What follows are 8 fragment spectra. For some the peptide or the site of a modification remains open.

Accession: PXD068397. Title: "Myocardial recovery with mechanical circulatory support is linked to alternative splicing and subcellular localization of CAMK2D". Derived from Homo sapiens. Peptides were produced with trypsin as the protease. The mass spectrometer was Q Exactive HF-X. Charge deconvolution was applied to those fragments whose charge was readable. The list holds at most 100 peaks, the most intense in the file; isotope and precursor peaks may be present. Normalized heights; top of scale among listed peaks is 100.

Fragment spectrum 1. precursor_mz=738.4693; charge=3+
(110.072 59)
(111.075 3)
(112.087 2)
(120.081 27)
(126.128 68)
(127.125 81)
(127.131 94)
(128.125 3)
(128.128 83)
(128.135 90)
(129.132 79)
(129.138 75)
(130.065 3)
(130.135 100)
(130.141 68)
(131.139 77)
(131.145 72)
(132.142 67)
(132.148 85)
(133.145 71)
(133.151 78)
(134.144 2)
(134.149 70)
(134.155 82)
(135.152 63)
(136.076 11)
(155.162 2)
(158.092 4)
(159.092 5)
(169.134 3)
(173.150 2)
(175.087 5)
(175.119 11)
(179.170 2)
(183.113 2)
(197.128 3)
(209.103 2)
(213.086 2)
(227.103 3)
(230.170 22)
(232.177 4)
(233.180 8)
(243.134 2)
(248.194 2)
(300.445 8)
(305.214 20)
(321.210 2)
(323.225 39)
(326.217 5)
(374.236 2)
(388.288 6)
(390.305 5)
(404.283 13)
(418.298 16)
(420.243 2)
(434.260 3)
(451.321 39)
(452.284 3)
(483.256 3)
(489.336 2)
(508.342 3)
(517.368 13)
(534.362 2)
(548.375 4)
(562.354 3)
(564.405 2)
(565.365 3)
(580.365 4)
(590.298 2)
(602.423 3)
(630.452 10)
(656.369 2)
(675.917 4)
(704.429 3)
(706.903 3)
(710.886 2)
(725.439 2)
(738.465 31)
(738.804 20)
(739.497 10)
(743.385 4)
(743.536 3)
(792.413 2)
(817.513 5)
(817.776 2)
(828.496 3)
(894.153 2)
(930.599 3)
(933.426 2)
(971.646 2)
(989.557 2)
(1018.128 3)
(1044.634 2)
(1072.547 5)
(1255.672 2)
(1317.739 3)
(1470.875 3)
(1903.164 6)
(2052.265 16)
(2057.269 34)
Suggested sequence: [+304.2071]-LVILVETEK[+304.2071]EK[+304.2071]
Estimated probability: 99%
Molecular formula: C83[13C]21H180N16[15N]6O28; Calculated monoisotopic mass: 2212.3864 Da; Protein match: Phosphatidylinositol 3,4,5-trisphosphate 5-phosphatase 1 (INPP5D, Q92835)
Annotation: 451.32 is y1+ | 580.37 is y2+ | 1470.88 is y7+ | 418.30 is b1+ | 517.37 is b2+ | 630.45 is b3+ | 743.54 is b4+ | 971.65 is b6+ | 562.35 is y2-H2O+ | 390.31 is a1+ | 305.21 is whole tag | 126.13 is tag reporter | 127.13 is tag reporter | 127.13 is tag reporter | 128.13 is tag reporter | 128.13 is tag reporter | 128.14 is tag reporter | 129.13 is tag reporter | 129.14 is tag reporter | 130.14 is tag reporter | 130.14 is tag reporter | 131.14 is tag reporter | 131.15 is tag reporter | 132.14 is tag reporter | 132.15 is tag reporter | 133.15 is tag reporter | 133.15 is tag reporter | 134.14 is tag reporter | 134.15 is tag reporter | 134.16 is tag reporter | 135.15 is tag reporter

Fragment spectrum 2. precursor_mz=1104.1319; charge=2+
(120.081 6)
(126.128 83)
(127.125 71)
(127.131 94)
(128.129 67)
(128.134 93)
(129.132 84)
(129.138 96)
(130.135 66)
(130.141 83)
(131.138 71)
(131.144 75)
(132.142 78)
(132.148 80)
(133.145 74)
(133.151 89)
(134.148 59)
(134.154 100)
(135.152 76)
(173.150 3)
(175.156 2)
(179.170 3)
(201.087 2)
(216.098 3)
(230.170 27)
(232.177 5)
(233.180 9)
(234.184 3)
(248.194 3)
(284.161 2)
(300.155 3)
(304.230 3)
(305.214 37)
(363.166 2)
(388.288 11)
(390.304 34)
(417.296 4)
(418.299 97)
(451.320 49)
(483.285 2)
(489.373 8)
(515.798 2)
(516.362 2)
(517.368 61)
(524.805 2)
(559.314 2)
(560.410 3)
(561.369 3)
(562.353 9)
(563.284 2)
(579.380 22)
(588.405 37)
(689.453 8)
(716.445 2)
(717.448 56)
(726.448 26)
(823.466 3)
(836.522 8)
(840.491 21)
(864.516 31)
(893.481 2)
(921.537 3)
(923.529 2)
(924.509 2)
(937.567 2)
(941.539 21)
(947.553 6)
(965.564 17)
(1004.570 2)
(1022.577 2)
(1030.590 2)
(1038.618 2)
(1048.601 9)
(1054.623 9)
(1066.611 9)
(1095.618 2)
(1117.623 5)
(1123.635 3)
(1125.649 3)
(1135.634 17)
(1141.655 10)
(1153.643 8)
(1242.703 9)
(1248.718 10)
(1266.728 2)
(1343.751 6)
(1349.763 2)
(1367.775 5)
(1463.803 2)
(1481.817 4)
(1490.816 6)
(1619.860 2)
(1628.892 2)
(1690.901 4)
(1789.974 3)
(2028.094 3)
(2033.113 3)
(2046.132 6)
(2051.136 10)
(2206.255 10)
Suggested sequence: [+304.2071]-LVAEFTTSLTNFQK[+304.2071]
Estimated probability: 99%
Molecular formula: C89[13C]14H165N19[15N]4O29; Calculated monoisotopic mass: 2206.2495 Da; Protein match: Syntaxin-7 (STX7, O15400)
Annotation: 451.32 is y1+ | 579.38 is y2+ | 726.45 is y3+ | 840.49 is y4+ | 941.54 is y5+ | 1054.62 is y6+ | 1141.66 is y7+ | 1242.70 is y8+ | 1343.75 is y9+ | 1490.82 is y10+ | 1619.86 is y11+ | 1690.90 is y12+ | 1789.97 is y13+ | 418.30 is b1+ | 517.37 is b2+ | 588.41 is b3+ | 717.45 is b4+ | 864.52 is b5+ | 965.56 is b6+ | 1066.61 is b7+ | 1153.64 is b8+ | 1266.73 is b9+ | 1367.78 is b10+ | 1481.82 is b11+ | 1628.89 is b12+ | 561.37 is y2-H2O+ | 562.35 is y2-NH3+ | 823.47 is y4-NH3+ | 923.53 is y5-H2O+ | 924.51 is y5-NH3+ | 1123.64 is y7-H2O+ | 947.55 is b6-H2O+ | 1048.60 is b7-H2O+ | 1135.63 is b8-H2O+ | 1248.72 is b9-H2O+ | 1349.76 is b10-H2O+ | 1463.80 is b11-H2O+ | 390.30 is a1+ | 489.37 is a2+ | 560.41 is a3+ | 689.45 is a4+ | 836.52 is a5+ | 937.57 is a6+ | 1038.62 is a7+ | 1125.65 is a8+ | 1095.62 is precursor-NH3++ | 201.09 is internal AE | 216.10 is internal TN | 300.16 is internal VAE | 363.17 is internal TNF | 120.08 is imm F | 305.21 is whole tag | 126.13 is tag reporter | 127.13 is tag reporter | 127.13 is tag reporter | 128.13 is tag reporter | 128.13 is tag reporter | 129.13 is tag reporter | 129.14 is tag reporter | 130.14 is tag reporter | 130.14 is tag reporter | 131.14 is tag reporter | 131.14 is tag reporter | 132.14 is tag reporter | 132.15 is tag reporter | 133.15 is tag reporter | 133.15 is tag reporter | 134.15 is tag reporter | 134.15 is tag reporter | 135.15 is tag reporter

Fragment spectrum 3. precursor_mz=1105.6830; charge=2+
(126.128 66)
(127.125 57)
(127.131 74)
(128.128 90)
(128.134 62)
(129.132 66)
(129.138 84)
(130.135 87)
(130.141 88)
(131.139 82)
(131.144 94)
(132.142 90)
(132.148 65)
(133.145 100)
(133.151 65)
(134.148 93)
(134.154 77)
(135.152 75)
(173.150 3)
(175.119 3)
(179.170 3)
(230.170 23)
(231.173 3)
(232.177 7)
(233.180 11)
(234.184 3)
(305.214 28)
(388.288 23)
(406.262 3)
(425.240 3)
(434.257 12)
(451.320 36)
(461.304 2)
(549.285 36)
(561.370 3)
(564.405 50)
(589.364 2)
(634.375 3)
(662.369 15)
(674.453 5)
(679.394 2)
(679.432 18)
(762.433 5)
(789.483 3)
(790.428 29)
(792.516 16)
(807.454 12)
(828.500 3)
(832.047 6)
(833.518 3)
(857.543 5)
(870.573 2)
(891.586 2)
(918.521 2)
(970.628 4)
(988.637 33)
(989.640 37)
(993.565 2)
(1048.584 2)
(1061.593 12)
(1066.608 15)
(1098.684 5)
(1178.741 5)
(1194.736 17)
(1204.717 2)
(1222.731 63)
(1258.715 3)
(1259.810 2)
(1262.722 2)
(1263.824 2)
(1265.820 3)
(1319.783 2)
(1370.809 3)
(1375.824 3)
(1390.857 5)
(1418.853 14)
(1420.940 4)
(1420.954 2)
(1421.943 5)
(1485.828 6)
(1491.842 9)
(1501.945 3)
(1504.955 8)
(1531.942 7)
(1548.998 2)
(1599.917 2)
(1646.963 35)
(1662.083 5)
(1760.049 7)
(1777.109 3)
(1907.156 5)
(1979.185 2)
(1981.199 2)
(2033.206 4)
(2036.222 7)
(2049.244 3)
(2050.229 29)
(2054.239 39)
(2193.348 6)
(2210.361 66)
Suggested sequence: [+304.2071]-EDLQK[+304.2071]PVLDLK[+304.2071]
Estimated probability: 99%
Molecular formula: C82[13C]21H175N17[15N]6O28; Calculated monoisotopic mass: 2209.3504 Da; Protein match: Titin (TTN, Q8WZ42)
Annotation: 451.32 is y1+ | 564.41 is y2+ | 679.43 is y3+ | 792.52 is y4+ | 891.59 is y5+ | 988.64 is y6+ | 1420.94 is y7+ | 1549.00 is y8+ | 1662.08 is y9+ | 1777.11 is y10+ | 434.26 is b1+ | 549.29 is b2+ | 662.37 is b3+ | 790.43 is b4+ | 1222.73 is b5+ | 1319.78 is b6+ | 1418.85 is b7+ | 1531.94 is b8+ | 1646.96 is b9+ | 1760.05 is b10+ | 970.63 is y6-H2O+ | 1204.72 is b5-H2O+ | 406.26 is a1+ | 634.38 is a3+ | 762.43 is a4+ | 1194.74 is a5+ | 1390.86 is a7+ | 2210.36 is precursor+ | 425.24 is internal PVLD | 561.37 is internal QK[+304.2071] | 674.45 is internal LQK[+304.2071] | 789.48 is internal DLQK[+304.2071] | 305.21 is whole tag | 126.13 is tag reporter | 127.13 is tag reporter | 127.13 is tag reporter | 128.13 is tag reporter | 128.13 is tag reporter | 129.13 is tag reporter | 129.14 is tag reporter | 130.14 is tag reporter | 130.14 is tag reporter | 131.14 is tag reporter | 131.14 is tag reporter | 132.14 is tag reporter | 132.15 is tag reporter | 133.15 is tag reporter | 133.15 is tag reporter | 134.15 is tag reporter | 134.15 is tag reporter | 135.15 is tag reporter | 989.64 is y6+ 13C | 1421.94 is y7+ 13C

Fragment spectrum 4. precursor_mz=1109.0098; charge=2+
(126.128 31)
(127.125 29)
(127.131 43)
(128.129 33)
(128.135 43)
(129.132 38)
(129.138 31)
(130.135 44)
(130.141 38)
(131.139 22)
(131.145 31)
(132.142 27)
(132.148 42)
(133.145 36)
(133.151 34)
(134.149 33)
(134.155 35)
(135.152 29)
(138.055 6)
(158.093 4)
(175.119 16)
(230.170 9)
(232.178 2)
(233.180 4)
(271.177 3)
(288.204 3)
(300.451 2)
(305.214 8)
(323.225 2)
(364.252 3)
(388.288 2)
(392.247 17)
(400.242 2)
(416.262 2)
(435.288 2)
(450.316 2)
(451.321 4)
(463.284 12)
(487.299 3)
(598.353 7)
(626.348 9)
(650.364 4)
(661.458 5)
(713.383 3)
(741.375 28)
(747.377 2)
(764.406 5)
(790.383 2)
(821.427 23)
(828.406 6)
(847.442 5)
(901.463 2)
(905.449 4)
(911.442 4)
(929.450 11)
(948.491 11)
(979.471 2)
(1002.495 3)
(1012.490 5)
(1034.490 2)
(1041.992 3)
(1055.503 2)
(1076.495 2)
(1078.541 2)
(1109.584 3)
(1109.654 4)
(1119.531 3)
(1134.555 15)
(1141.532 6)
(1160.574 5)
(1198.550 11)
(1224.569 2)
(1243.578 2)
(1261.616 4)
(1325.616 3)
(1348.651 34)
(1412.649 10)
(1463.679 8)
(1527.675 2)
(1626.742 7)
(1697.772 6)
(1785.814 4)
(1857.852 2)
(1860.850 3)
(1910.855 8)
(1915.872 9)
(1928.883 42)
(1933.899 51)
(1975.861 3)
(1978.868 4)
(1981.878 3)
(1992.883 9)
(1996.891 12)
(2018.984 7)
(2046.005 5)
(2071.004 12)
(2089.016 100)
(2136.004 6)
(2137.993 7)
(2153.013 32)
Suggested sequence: [+304.2071]-SAYDSTM[+15.9949]ETM[+15.9949]NYAQIR
Estimated probability: 99%
Molecular formula: C86[13C]7H146N22[15N]2O34S2; Calculated monoisotopic mass: 2216.0050 Da; Protein match: ATP-citrate synthase (ACLY, P53396)
Annotation: 175.12 is y1+ | 288.20 is y2+ | 416.26 is y3+ | 487.30 is y4+ | 650.36 is y5+ | 764.41 is y6+ | 911.44 is y7+ | 1012.49 is y8+ | 1141.53 is y9+ | 392.25 is b1+ | 463.28 is b2+ | 626.35 is b3+ | 741.38 is b4+ | 828.41 is b5+ | 929.45 is b6+ | 1076.50 is b7+ | 158.09 is y1-NH3+ | 271.18 is y2-NH3+ | 747.38 is y6-NH3+ | 847.44 is y7-CH4SO+ | 948.49 is y8-CH4SO+ | 1224.57 is y10-CH4SO+ | 1325.62 is y11-CH4SO+ | 1412.65 is y12-CH4SO+ | 1527.68 is y13-CH4SO+ | 364.25 is a1+ | 435.29 is a2+ | 598.35 is a3+ | 713.38 is a4+ | 901.46 is a6+ | 305.21 is whole tag | 126.13 is tag reporter | 127.13 is tag reporter | 127.13 is tag reporter | 128.13 is tag reporter | 128.14 is tag reporter | 129.13 is tag reporter | 129.14 is tag reporter | 130.14 is tag reporter | 130.14 is tag reporter | 131.14 is tag reporter | 131.15 is tag reporter | 132.14 is tag reporter | 132.15 is tag reporter | 133.15 is tag reporter | 133.15 is tag reporter | 134.15 is tag reporter | 134.16 is tag reporter | 135.15 is tag reporter

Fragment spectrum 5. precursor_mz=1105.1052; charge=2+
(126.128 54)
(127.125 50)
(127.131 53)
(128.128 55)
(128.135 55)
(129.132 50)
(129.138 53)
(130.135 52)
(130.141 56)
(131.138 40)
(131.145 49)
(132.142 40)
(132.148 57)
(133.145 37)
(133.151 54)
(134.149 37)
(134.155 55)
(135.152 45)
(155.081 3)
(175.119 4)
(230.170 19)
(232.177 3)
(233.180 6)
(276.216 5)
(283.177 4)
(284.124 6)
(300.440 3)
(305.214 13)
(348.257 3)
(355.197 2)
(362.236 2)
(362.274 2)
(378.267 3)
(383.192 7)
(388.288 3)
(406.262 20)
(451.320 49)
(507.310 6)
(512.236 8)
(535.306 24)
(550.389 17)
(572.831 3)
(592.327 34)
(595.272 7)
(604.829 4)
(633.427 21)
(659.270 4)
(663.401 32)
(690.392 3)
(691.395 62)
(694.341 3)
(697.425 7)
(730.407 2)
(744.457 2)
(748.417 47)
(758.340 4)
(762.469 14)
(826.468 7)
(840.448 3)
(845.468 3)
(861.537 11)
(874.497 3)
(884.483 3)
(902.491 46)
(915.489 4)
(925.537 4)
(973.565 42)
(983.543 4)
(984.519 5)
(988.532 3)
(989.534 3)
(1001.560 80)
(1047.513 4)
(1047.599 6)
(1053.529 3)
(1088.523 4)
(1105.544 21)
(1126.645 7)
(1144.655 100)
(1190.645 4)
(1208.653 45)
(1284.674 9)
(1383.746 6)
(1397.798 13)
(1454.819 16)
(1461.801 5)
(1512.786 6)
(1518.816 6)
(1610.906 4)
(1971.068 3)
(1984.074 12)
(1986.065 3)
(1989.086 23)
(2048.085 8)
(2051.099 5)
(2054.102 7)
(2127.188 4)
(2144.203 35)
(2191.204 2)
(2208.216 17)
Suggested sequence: [+304.2071]-TEGVGPGVPGEVEM[+15.9949]VK[+304.2071]
Estimated probability: 99%
Molecular formula: C84[13C]14H163N19[15N]4O31S; Calculated monoisotopic mass: 2208.1957 Da; Protein match: Mitogen-activated protein kinase 3 (MAPK3, P27361)
Annotation: 451.32 is y1+ | 550.39 is y2+ | 697.43 is y3+ | 826.47 is y4+ | 925.54 is y5+ | 1208.65 is y8+ | 604.83 is y8++ | 1461.80 is y11+ | 1518.82 is y12+ | 406.26 is b1+ | 535.31 is b2+ | 592.33 is b3+ | 691.40 is b4+ | 748.42 is b5+ | 845.47 is b6+ | 902.49 is b7+ | 1001.56 is b8+ | 1284.67 is b11+ | 1383.75 is b12+ | 1512.79 is b13+ | 633.43 is y3-CH4SO+ | 762.47 is y4-CH4SO+ | 861.54 is y5-CH4SO+ | 1047.60 is y7-CH4SO+ | 1144.66 is y8-CH4SO+ | 1190.65 is y8-H2O+ | 572.83 is y8-CH4SO++ | 1397.80 is y11-CH4SO+ | 1454.82 is y12-CH4SO+ | 1610.91 is y14-CH4SO+ | 730.41 is b5-H2O+ | 884.48 is b7-H2O+ | 983.54 is b8-H2O+ | 378.27 is a1+ | 507.31 is a2+ | 663.40 is a4+ | 874.50 is a7+ | 973.57 is a8+ | 155.08 is internal GP | 284.12 is internal PGE | 383.19 is internal VPGE | 512.24 is internal PGEVE | 659.27 is internal PGEVEM[+15.9949] | 305.21 is whole tag | 126.13 is tag reporter | 127.13 is tag reporter | 127.13 is tag reporter | 128.13 is tag reporter | 128.14 is tag reporter | 129.13 is tag reporter | 129.14 is tag reporter | 130.14 is tag reporter | 130.14 is tag reporter | 131.14 is tag reporter | 131.15 is tag reporter | 132.14 is tag reporter | 132.15 is tag reporter | 133.15 is tag reporter | 133.15 is tag reporter | 134.15 is tag reporter | 134.16 is tag reporter | 135.15 is tag reporter

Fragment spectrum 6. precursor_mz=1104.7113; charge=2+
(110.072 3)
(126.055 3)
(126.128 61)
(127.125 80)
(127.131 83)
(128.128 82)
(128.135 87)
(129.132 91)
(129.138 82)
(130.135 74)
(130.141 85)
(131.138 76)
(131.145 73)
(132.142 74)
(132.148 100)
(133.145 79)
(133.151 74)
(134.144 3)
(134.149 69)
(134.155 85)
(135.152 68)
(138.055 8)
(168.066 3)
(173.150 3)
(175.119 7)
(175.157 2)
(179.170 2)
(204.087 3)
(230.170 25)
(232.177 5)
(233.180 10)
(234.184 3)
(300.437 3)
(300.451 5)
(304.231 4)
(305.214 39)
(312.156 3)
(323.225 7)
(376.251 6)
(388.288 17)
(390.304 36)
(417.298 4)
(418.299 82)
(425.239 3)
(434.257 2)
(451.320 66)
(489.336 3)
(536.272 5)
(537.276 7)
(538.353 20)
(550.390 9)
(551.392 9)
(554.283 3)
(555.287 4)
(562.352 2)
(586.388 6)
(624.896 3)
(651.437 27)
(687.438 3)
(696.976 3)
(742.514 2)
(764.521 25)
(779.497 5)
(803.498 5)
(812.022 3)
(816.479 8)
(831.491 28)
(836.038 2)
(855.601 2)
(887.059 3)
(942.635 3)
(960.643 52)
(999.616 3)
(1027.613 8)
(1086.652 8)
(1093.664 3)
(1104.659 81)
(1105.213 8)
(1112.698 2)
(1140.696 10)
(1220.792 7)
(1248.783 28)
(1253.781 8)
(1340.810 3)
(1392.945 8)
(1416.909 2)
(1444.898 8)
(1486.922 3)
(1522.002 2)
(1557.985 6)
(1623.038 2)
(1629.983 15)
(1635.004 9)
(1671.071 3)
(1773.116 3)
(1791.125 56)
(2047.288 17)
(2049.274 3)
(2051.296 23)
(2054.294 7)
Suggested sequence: [+304.2071]-LPATEK[+304.2071]PVLLSK[+304.2071]
Estimated probability: 99%
Molecular formula: C84[13C]21H181N17[15N]6O26; Calculated monoisotopic mass: 2207.4075 Da; Protein match: Hypoxia up-regulated protein 1 (HYOU1, Q9Y4L1)
Annotation: 451.32 is y1+ | 538.35 is y2+ | 651.44 is y3+ | 764.52 is y4+ | 960.64 is y6+ | 1392.95 is y7+ | 696.98 is y7++ | 1623.04 is y9+ | 812.02 is y9++ | 1791.13 is y11+ | 418.30 is b1+ | 586.39 is b3+ | 687.44 is b4+ | 816.48 is b5+ | 1248.78 is b6+ | 624.90 is b6++ | 1444.90 is b8+ | 1557.99 is b9+ | 779.50 is b9++ | 1671.07 is b10+ | 836.04 is b10++ | 942.64 is y6-H2O+ | 1773.12 is y11-H2O+ | 887.06 is y11-H2O++ | 390.30 is a1+ | 1220.79 is a6+ | 1416.91 is a8+ | 562.35 is internal EK[+304.2071] | 742.51 is internal K[+304.2071]PVL | 831.49 is internal PATEK[+304.2071] | 305.21 is whole tag | 126.13 is tag reporter | 127.13 is tag reporter | 127.13 is tag reporter | 128.13 is tag reporter | 128.14 is tag reporter | 129.13 is tag reporter | 129.14 is tag reporter | 130.14 is tag reporter | 130.14 is tag reporter | 131.14 is tag reporter | 131.15 is tag reporter | 132.14 is tag reporter | 132.15 is tag reporter | 133.15 is tag reporter | 133.15 is tag reporter | 134.14 is tag reporter | 134.15 is tag reporter | 134.16 is tag reporter | 135.15 is tag reporter

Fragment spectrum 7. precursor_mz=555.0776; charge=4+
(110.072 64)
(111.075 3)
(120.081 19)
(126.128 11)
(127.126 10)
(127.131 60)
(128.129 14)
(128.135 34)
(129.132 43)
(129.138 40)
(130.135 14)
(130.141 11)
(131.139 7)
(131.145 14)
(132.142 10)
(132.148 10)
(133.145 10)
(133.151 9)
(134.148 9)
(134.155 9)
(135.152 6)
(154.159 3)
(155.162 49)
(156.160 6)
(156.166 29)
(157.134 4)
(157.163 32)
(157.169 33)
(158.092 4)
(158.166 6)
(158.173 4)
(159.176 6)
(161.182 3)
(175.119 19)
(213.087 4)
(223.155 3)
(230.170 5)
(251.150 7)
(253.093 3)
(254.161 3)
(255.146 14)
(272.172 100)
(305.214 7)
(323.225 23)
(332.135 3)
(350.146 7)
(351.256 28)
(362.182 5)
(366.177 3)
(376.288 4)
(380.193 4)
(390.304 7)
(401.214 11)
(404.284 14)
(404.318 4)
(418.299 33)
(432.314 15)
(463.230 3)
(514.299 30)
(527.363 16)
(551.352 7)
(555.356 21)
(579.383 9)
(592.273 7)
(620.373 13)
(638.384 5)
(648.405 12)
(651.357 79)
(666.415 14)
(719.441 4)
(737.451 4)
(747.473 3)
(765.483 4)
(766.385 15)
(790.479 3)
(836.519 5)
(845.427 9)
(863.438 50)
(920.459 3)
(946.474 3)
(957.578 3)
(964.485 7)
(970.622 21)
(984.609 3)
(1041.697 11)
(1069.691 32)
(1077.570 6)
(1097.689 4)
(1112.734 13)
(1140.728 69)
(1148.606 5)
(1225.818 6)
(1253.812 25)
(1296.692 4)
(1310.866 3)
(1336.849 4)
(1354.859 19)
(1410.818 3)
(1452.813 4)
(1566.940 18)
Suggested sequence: [+304.2071]-EDSNLTLQEK[+304.2071]K[+304.2071]
Estimated probability: 80%
Annotation: 1140.73 is y4+ | 1253.81 is y5+ | 1354.86 is y6+ | 863.44 is b5+ | 964.49 is b6+ | 1077.57 is b7+ | 1336.85 is y6-H2O+ | 845.43 is b5-H2O+ | 946.47 is b6-H2O+ | 305.21 is whole tag | 126.13 is tag reporter | 127.13 is tag reporter | 127.13 is tag reporter | 128.13 is tag reporter | 128.14 is tag reporter | 129.13 is tag reporter | 129.14 is tag reporter | 130.14 is tag reporter | 130.14 is tag reporter | 131.14 is tag reporter | 131.15 is tag reporter | 132.14 is tag reporter | 132.15 is tag reporter | 133.15 is tag reporter | 133.15 is tag reporter | 134.15 is tag reporter | 134.16 is tag reporter | 135.15 is tag reporter

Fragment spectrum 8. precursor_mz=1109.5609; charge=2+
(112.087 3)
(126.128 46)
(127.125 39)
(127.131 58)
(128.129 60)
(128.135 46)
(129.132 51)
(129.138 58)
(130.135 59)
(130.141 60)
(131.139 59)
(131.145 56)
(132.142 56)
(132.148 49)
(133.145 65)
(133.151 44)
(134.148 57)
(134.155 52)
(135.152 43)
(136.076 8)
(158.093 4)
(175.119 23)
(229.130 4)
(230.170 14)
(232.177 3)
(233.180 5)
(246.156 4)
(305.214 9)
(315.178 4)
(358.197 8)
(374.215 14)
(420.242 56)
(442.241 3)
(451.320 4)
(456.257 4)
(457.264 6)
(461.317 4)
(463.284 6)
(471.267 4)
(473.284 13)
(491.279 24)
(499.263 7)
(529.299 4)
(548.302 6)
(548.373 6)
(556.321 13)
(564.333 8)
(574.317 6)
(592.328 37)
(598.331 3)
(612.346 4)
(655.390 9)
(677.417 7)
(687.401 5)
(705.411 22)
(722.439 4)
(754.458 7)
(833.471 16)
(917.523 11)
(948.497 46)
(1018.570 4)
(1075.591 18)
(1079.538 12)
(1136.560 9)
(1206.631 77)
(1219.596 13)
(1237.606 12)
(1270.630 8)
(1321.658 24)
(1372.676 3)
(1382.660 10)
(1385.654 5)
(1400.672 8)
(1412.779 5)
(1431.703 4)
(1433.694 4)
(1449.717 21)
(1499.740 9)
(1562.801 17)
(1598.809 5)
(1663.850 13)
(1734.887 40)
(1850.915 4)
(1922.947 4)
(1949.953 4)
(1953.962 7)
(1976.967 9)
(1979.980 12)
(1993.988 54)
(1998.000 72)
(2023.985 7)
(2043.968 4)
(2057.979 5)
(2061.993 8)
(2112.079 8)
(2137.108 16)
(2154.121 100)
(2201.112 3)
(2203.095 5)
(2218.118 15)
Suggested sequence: [+304.2071]-DATLQDMGTYVVM[+15.9949]VGAAR
Estimated probability: 99%
Molecular formula: C88[13C]7H157N23[15N]2O31S2; Calculated monoisotopic mass: 2217.1094 Da; Protein match: Titin (TTN, Q8WZ42)
Annotation: 175.12 is y1+ | 246.16 is y2+ | 374.22 is y4+ | 473.28 is y5+ | 1270.63 is y12+ | 1385.65 is y13+ | 420.24 is b1+ | 491.28 is b2+ | 592.33 is b3+ | 705.41 is b4+ | 833.47 is b5+ | 948.50 is b6+ | 1079.54 is b7+ | 1136.56 is b8+ | 1237.61 is b9+ | 1400.67 is b10+ | 1499.74 is b11+ | 1598.81 is b12+ | 158.09 is y1-NH3+ | 229.13 is y2-NH3+ | 456.26 is y5-NH3+ | 556.32 is y6-CH4SO+ | 655.39 is y7-CH4SO+ | 754.46 is y8-CH4SO+ | 917.52 is y9-CH4SO+ | 1018.57 is y10-CH4SO+ | 1075.59 is y11-CH4SO+ | 1206.63 is y12-CH4SO+ | 1321.66 is y13-CH4SO+ | 1449.72 is y14-CH4SO+ | 1562.80 is y15-CH4SO+ | 1663.85 is y16-CH4SO+ | 1734.89 is y17-CH4SO+ | 574.32 is b3-H2O+ | 687.40 is b4-H2O+ | 1219.60 is b9-H2O+ | 1382.66 is b10-H2O+ | 463.28 is a2+ | 564.33 is a3+ | 677.42 is a4+ | 1372.68 is a10+ | 2218.12 is precursor+ | 112.09 is imm R-NH3 | 136.08 is imm Y | 305.21 is whole tag | 126.13 is tag reporter | 127.13 is tag reporter | 127.13 is tag reporter | 128.13 is tag reporter | 128.14 is tag reporter | 129.13 is tag reporter | 129.14 is tag reporter | 130.14 is tag reporter | 130.14 is tag reporter | 131.14 is tag reporter | 131.15 is tag reporter | 132.14 is tag reporter | 132.15 is tag reporter | 133.15 is tag reporter | 133.15 is tag reporter | 134.15 is tag reporter | 134.16 is tag reporter | 135.15 is tag reporter